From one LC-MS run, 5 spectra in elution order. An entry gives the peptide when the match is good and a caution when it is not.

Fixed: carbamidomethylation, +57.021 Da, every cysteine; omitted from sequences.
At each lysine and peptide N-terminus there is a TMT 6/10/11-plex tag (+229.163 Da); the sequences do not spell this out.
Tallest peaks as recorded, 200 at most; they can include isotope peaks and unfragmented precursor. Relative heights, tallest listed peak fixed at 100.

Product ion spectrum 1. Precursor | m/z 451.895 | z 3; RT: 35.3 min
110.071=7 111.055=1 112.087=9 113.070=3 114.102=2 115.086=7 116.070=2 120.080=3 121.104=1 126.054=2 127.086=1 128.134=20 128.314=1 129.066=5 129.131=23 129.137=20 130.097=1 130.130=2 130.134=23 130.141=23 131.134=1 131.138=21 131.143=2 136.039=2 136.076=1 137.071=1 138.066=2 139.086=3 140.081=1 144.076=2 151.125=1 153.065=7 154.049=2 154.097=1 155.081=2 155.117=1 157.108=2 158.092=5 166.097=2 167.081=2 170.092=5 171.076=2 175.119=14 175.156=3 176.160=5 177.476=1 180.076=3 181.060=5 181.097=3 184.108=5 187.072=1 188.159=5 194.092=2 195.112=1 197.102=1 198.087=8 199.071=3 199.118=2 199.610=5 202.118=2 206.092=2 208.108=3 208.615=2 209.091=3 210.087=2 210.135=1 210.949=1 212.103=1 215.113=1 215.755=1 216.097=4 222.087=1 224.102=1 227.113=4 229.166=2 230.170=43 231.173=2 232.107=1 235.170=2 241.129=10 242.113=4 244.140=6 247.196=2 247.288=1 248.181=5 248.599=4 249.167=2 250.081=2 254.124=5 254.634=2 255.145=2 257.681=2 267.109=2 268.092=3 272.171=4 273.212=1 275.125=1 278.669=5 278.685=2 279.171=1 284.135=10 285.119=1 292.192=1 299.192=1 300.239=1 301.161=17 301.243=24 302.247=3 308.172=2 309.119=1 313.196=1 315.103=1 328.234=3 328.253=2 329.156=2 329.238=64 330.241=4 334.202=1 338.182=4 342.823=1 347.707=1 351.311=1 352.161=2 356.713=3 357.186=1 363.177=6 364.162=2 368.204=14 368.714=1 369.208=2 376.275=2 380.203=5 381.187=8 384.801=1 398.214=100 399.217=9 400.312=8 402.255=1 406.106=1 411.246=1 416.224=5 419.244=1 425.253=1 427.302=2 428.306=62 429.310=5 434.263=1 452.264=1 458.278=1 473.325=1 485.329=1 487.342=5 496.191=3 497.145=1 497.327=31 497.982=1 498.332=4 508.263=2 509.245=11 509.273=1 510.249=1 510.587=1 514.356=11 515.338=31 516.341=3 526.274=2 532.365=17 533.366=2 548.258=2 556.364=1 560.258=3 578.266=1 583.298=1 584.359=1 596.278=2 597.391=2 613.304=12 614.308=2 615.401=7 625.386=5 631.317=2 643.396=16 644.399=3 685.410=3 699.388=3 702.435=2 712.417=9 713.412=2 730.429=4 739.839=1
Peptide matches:
1. VVSQSQPGS(+79.97)R (0.99)
Molecular formula: C50[13C]4H94N16[15N]O21P
Calculated mass: 1352.6652 Da
Stretches of unproven order: P7-S9
Ions assigned: 175.12 y1, 496.19 y4, 248.60 y4^2, 329.24 b1, 428.31 b2, 515.34 b3, 643.40 b4, 730.43 b5, 157.11 y1-H2O, 158.09 y1-NH3, 244.14 y2-H3PO4, 301.16 y3-H3PO4, 398.21 y4-H3PO4, 199.61 y4-H3PO4^2, 526.27 y5-H3PO4, 613.30 y6-H3PO4, 497.33 b3-H2O, 625.39 b4-H2O, 712.42 b5-H2O, 301.24 a1, 400.31 a2, 487.34 a3, 615.40 a4, 702.44 a5, 127.09 internal PG-CO, 155.08 internal PG, 198.09 internal SQ-H2O, 216.10 internal SQ, 112.09 immonium R-NH3, 230.17 intact tag, 128.13 reporter ion, 129.13 reporter ion, 129.14 reporter ion, 130.13 reporter ion, 130.13 reporter ion, 130.14 reporter ion, 131.13 reporter ion, 131.14 reporter ion, 131.14 reporter ion, 231.17 intact tag isotope, 302.25 a1 isotope, 330.24 b1 isotope, 399.22 y4-H3PO4 isotope, 429.31 b2 isotope, 498.33 b3-H2O isotope, 516.34 b3 isotope, 614.31 y6-H3PO4 isotope, 644.40 b4 isotope

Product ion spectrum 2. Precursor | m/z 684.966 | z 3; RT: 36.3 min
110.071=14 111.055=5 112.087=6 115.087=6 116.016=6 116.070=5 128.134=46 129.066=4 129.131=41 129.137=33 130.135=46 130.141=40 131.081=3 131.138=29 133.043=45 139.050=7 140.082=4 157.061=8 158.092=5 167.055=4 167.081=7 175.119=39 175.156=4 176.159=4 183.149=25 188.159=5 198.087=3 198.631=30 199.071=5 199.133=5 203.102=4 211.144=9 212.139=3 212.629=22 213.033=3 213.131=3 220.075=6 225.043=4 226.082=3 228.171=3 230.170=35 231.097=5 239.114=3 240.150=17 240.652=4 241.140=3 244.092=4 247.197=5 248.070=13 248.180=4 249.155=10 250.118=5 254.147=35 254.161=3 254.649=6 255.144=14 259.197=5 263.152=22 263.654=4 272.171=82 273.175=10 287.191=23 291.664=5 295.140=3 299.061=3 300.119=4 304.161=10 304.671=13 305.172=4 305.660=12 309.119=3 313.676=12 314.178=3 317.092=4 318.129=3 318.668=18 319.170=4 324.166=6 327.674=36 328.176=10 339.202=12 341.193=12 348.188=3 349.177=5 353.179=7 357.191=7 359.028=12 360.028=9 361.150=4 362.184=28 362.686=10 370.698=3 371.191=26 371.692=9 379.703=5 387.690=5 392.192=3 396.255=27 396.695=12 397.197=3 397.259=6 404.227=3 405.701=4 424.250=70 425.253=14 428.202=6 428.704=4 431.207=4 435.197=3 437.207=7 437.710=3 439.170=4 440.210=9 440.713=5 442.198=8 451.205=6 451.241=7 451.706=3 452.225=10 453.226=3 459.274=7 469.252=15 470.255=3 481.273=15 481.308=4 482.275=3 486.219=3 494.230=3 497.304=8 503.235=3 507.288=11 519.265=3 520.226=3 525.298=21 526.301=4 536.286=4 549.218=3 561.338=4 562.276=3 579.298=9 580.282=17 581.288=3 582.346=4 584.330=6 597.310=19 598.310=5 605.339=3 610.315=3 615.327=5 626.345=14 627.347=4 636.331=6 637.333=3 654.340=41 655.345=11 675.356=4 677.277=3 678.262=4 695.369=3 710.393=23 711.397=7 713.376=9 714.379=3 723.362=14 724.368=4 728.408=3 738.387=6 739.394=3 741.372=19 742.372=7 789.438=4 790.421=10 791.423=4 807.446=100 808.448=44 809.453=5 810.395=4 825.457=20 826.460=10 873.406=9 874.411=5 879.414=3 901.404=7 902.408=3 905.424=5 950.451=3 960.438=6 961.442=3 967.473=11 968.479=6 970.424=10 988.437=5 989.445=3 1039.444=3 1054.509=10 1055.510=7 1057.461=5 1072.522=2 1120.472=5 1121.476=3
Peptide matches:
1. GHTESCSCPLQQS(+79.97)PR (0.99)
Molecular formula: C76[13C]4H131N25[15N]O31PS2
Calculated mass: 2051.8757 Da
Stretches of unproven order: P9-Q12
Ions assigned: 175.12 y1, 272.17 y2, 439.17 y3, 905.42 y7, 287.19 b1, 424.25 b2, 212.63 b2^2, 525.30 b3, 263.15 b3^2, 654.34 b4, 327.67 b4^2, 741.37 b5, 371.19 b5^2, 901.40 b6, 451.21 b6^2, 988.44 b7, 158.09 y1-NH3, 254.16 y2-H2O, 255.14 y2-NH3, 341.19 y3-H3PO4, 469.25 y4-H3PO4, 549.22 y4-H2O, 597.31 y5-H3PO4, 677.28 y5-H2O, 678.26 y5-NH3, 710.39 y6-H3PO4, 807.45 y7-H3PO4, 404.23 y7-H3PO4^2, 967.47 y8-H3PO4, 1054.51 y9-H3PO4, 507.29 b3-H2O, 254.15 b3-H2O^2, 636.33 b4-H2O, 318.67 b4-H2O^2, 723.36 b5-H2O, 362.18 b5-H2O^2, 442.20 b6-H2O^2, 970.42 b7-H2O, 259.20 a1, 396.26 a2, 497.30 a3, 626.35 a4, 713.38 a5, 873.41 a6, 960.44 a7, 183.15 internal PL-CO, 203.10 internal TE-CO, 211.14 internal PL, 220.08 internal SC-CO, 231.10 internal TE, 239.11 internal HT, 248.07 internal SC, 300.12 internal TES-H2O, 318.13 internal TES, 339.20 internal PLQ, 110.07 immonium H, 112.09 immonium R-NH3, 133.04 immonium C(cam), 230.17 intact tag, 128.13 reporter ion, 129.13 reporter ion, 129.14 reporter ion, 130.14 reporter ion, 130.14 reporter ion, 131.14 reporter ion, 213.13 b2^2 isotope, 254.65 b3-H2O^2 isotope, 263.65 b3^2 isotope, 273.18 y2 isotope, 319.17 b4-H2O^2 isotope, 328.18 b4^2 isotope, 362.69 b5-H2O^2 isotope, 371.69 b5^2 isotope, 397.26 a2 isotope, 425.25 b2 isotope, 451.71 b6^2 isotope, 470.26 y4-H3PO4 isotope, 526.30 b3 isotope, 598.31 y5-H3PO4 isotope, 627.35 a4 isotope, 637.33 b4-H2O isotope, 655.35 b4 isotope, 711.40 y6-H3PO4 isotope, 714.38 a5 isotope, 724.37 b5-H2O isotope, 742.37 b5 isotope, 808.45 y7-H3PO4 isotope, 809.45 y7-H3PO4 2nd isotope, 874.41 a6 isotope, 902.41 b6 isotope, 961.44 a7 isotope, 968.48 y8-H3PO4 isotope, 989.45 b7 isotope, 1055.51 y9-H3PO4 isotope

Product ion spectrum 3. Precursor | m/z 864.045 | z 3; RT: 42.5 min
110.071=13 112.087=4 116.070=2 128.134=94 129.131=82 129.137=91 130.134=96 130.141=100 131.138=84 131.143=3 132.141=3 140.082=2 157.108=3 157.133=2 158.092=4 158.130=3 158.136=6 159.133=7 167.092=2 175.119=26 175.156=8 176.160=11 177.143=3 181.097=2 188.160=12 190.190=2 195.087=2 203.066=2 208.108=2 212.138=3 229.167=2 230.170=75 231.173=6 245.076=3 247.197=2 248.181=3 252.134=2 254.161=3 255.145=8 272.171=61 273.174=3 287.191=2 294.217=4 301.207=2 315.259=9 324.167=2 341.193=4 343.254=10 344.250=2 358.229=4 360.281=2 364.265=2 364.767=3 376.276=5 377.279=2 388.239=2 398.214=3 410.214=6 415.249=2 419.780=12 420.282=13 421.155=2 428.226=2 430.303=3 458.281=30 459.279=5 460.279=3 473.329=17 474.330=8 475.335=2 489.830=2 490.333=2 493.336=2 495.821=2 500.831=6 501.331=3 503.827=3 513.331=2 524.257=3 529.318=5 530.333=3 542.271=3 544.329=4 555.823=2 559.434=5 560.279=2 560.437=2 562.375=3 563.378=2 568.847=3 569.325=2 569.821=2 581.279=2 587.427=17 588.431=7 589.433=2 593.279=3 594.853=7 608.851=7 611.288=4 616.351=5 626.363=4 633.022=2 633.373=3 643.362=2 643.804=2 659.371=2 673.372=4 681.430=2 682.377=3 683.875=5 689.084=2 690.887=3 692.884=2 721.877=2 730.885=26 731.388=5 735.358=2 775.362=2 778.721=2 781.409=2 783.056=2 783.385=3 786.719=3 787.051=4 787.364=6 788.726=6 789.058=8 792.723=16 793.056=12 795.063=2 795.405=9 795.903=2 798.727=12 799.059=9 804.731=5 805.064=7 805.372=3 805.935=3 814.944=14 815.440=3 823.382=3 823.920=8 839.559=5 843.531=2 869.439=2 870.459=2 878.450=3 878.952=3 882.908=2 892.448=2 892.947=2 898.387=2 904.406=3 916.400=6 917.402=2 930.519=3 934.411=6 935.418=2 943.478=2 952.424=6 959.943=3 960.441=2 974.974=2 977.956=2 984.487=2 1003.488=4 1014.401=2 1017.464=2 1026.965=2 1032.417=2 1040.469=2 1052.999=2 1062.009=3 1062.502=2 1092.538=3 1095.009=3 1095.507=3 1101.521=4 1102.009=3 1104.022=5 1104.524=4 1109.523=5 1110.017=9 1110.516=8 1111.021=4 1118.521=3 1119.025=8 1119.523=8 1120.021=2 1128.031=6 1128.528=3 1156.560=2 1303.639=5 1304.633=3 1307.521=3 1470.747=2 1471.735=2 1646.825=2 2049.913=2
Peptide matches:
1. IDASKNEEDEGHS(+79.97)NSS(+79.97)PR (0.95)
Molecular formula: C93[13C]8H164N28[15N]2O45P2
Calculated mass: 2589.1151 Da
Stretches of unproven order: K5-N6, S13-S16
Ions assigned: 175.12 y1, 272.17 y2, 343.25 b1, 458.28 b2, 529.32 b3, 616.35 b4, 544.33 b6^2, 608.85 b7^2, 673.37 b8^2, 730.89 b9^2, 795.41 b10^2, 1646.83 b11, 823.92 b11^2, 892.45 b12^2, 157.11 y1-H2O, 158.09 y1-NH3, 254.16 y2-H2O, 255.15 y2-NH3, 341.19 y3-H3PO4, 421.16 y3-H2O, 428.23 y4-H3PO4, 542.27 y5-H3PO4, 721.88 b9-H2O^2, 315.26 a1, 110.07 immonium H, 112.09 immonium R-NH3, 230.17 intact tag, 128.13 reporter ion, 129.13 reporter ion, 129.14 reporter ion, 130.13 reporter ion, 130.14 reporter ion, 131.14 reporter ion, 131.14 reporter ion, 132.14 reporter ion isotope, 231.17 intact tag isotope, 273.17 y2 isotope, 731.39 b9^2 isotope, 795.90 b10^2 isotope, 892.95 b12^2 isotope

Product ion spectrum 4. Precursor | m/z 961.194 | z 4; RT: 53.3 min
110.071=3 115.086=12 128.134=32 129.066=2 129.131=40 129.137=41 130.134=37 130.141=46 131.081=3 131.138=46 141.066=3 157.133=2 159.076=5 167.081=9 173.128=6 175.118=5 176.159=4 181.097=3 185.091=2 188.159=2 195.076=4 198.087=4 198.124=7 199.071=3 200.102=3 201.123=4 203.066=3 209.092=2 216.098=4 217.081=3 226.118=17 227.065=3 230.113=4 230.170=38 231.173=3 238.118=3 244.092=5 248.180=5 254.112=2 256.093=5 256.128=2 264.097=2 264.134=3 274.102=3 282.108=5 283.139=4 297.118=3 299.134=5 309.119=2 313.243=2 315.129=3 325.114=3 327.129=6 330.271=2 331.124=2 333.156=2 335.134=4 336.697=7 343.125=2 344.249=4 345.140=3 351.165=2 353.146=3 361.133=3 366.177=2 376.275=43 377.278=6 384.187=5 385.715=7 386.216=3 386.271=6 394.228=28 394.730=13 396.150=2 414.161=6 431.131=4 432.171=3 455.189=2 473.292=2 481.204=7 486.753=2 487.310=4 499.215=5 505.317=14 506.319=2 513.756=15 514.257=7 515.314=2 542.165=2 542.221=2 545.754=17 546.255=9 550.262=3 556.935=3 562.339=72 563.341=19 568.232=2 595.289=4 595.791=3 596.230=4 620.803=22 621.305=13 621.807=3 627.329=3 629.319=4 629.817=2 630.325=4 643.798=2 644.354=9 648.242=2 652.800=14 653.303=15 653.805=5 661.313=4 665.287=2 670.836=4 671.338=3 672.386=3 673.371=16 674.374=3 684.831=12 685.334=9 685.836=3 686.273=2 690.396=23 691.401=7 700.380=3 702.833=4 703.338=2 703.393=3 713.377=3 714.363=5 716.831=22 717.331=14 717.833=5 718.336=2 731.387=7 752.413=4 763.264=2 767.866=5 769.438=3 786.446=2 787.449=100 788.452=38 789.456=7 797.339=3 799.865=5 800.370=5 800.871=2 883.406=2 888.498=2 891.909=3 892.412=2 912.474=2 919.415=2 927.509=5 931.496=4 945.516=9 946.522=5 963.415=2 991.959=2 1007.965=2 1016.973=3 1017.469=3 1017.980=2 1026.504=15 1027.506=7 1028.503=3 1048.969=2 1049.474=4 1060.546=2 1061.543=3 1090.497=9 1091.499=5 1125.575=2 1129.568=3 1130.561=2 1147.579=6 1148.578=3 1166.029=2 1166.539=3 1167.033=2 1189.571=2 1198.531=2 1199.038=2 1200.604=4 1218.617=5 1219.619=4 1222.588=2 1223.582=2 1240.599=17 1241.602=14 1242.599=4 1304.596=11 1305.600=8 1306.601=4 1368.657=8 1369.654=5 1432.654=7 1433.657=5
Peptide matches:
1. REESPM(+15.99)DVDQPS(+79.97)PSAQDTQSIASDGTPQGEK (0.95)
Molecular formula: C148[13C]8H252N41[15N]2O65PS
Calculated mass: 3840.7403 Da
Stretches of unproven order: P5-D7, P11-I21
Ions assigned: 376.28 y1, 505.32 y2, 562.34 y3, 690.40 y4, 787.45 y5, 394.23 y5^2, 888.50 y6, 945.52 y7, 1060.55 y8, 1147.58 y9, 1218.62 y10, 386.27 b1, 515.31 b2, 644.35 b3, 731.39 b4, 1090.50 b7, 545.75 b7^2, 1189.57 b8, 595.29 b8^2, 1304.60 b9, 652.80 b9^2, 1432.65 b10, 716.83 b10^2, 487.31 y2-H2O, 672.39 y4-H2O, 673.37 y4-NH3, 336.70 y4-H2O^2, 769.44 y5-H2O, 385.72 y5-NH3^2, 927.51 y7-H2O, 1129.57 y9-H2O, 1200.60 y10-H2O, 627.33 b3-NH3, 713.38 b4-H2O, 714.36 b4-NH3, 1026.50 b7-CH4SO, 1125.58 b8-CH4SO, 1240.60 b9-CH4SO, 643.80 b9-H2O^2, 1368.66 b10-CH4SO, 799.87 b12-H3PO4^2, 891.91 b14-H3PO4^2, 1048.97 b17-H3PO4^2, 703.39 a4, 131.08 internal SA-CO, 141.07 internal SA-H2O, 159.08 internal SA, 167.08 internal SP-H2O, 173.13 internal SI-CO, 185.09 internal SP, 198.09 internal QS-H2O, 198.12 internal QP-CO, 199.07 internal ES-H2O, 200.10 internal AQ, 201.12 internal SI, 203.07 internal SD, 216.10 internal QS, 217.08 internal ES, 226.12 internal QP, 230.11 internal TQ, 238.12 internal PSA-H2O, 244.09 internal DQ, 256.09 internal ASD-H2O, 256.13 internal PSA, 274.10 internal ASD, 283.14 internal PQG, 315.13 internal AQD, 327.13 internal QDT-H2O, 331.12 internal ASDG, 345.14 internal QDT, 361.13 internal SDGT, 384.19 internal PSAQ, 432.17 internal DTQS, 499.22 internal PSAQD, 230.17 intact tag, 128.13 reporter ion, 129.13 reporter ion, 129.14 reporter ion, 130.13 reporter ion, 130.14 reporter ion, 131.14 reporter ion, 231.17 intact tag isotope, 377.28 y1 isotope, 386.22 y5-NH3^2 isotope, 394.73 y5^2 isotope, 506.32 y2 isotope, 546.26 b7^2 isotope, 563.34 y3 isotope, 595.79 b8^2 isotope, 653.30 b9^2 isotope, 653.81 b9^2 2nd isotope, 674.37 y4-NH3 isotope, 691.40 y4 isotope, 717.33 b10^2 isotope, 717.83 b10^2 2nd isotope, 718.34 b10^2 3rd isotope, 788.45 y5 isotope, 789.46 y5 2nd isotope, 800.37 b12-H3PO4^2 isotope, 800.87 b12-H3PO4^2 2nd isotope, 892.41 b14-H3PO4^2 isotope, 946.52 y7 isotope, 1027.51 b7-CH4SO isotope, 1028.50 b7-CH4SO 2nd isotope, 1049.47 b17-H3PO4^2 isotope, 1091.50 b7 isotope, 1148.58 y9 isotope, 1219.62 y10 isotope, 1241.60 b9-CH4SO isotope, 1242.60 b9-CH4SO 2nd isotope, 1305.60 b9 isotope, 1306.60 b9 2nd isotope, 1369.65 b10-CH4SO isotope, 1433.66 b10 isotope

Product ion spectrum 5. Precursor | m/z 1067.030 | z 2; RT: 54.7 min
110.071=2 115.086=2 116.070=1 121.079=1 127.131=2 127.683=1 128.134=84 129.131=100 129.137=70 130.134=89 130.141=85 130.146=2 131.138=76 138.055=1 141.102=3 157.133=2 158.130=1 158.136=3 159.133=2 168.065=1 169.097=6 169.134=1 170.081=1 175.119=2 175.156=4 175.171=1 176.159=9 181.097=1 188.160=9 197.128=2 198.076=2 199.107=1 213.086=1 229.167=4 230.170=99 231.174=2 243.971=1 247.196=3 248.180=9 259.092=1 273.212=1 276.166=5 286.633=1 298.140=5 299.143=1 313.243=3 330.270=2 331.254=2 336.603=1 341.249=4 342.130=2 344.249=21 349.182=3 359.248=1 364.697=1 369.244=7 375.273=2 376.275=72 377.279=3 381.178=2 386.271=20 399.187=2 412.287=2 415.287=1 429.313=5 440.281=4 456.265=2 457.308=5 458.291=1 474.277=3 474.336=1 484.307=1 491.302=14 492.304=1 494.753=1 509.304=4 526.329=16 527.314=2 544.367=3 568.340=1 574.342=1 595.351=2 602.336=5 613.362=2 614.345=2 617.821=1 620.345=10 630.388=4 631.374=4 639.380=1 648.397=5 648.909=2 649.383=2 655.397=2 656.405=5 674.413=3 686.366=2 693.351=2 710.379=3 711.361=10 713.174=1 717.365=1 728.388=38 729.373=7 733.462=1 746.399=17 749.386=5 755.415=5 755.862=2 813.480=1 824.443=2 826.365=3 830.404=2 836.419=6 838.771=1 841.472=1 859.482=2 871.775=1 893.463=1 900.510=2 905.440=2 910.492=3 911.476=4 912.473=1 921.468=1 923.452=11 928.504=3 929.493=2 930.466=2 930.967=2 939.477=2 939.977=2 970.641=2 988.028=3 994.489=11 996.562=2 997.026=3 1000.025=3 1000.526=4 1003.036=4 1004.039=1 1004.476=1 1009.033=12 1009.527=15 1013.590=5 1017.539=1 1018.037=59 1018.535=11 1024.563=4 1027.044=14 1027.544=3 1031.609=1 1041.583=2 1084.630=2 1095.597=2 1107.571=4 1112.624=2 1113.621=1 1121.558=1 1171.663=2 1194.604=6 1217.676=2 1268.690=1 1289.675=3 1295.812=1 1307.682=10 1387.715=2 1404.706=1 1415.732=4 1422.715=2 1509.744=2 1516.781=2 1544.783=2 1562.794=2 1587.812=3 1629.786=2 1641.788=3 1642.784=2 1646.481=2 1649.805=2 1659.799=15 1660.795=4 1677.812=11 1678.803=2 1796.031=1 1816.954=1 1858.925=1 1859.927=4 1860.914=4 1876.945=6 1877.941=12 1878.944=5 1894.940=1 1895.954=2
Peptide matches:
1. RAS(+79.97)SDLSIASSEEDK (0.80)
2. RASSDLS(+79.97)IASSEEDK (0.15)
3. RASS(+79.97)DLSIASSEEDK (0.05)
Ions assigned (top candidate): 376.28 y1, 491.30 y2, 620.35 y3, 749.39 y4, 836.42 y5, 923.45 y6, 994.49 y7, 1107.57 y8, 1194.60 y9, 1307.68 y10, 1422.72 y11, 1509.74 y12, 386.27 b1, 457.31 b2, 826.37 b5, 359.25 y1-NH3, 474.28 y2-NH3, 602.34 y3-H2O, 905.44 y6-H2O, 1289.68 y10-H2O, 1404.71 y11-H2O, 1649.81 y14-H3PO4, 440.28 b2-NH3, 526.33 b3-H3PO4, 613.36 b4-H3PO4, 728.39 b5-H3PO4, 841.47 b6-H3PO4, 928.50 b7-H3PO4, 1041.58 b8-H3PO4, 1121.56 b8-H2O, 1112.62 b9-H3PO4, 1415.73 b12-H3PO4, 1544.78 b13-H3PO4, 1659.80 b14-H3PO4, 830.40 b14-H3PO4^2, 429.31 a2, 1018.04 precursor-H3PO4^2, 259.09 internal EE, 230.17 intact tag, 127.13 reporter ion, 128.13 reporter ion, 129.13 reporter ion, 129.14 reporter ion, 130.13 reporter ion, 130.14 reporter ion, 130.15 reporter ion, 131.14 reporter ion, 231.17 intact tag isotope, 377.28 y1 isotope, 492.30 y2 isotope, 1018.54 precursor-H3PO4^2 isotope, 1113.62 b9-H3PO4 isotope, 1660.80 b14-H3PO4 isotope

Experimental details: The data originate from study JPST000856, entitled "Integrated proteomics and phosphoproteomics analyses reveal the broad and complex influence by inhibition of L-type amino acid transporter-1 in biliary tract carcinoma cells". Sample organism: Homo sapiens. Experimental condition: strain: KKU-213; material: biliary tract cancer cells; extract: IMAC phosphopeptide enrichment. Proteins were cut into peptides with trypsin. For these measurements the instrument was Q Exactive.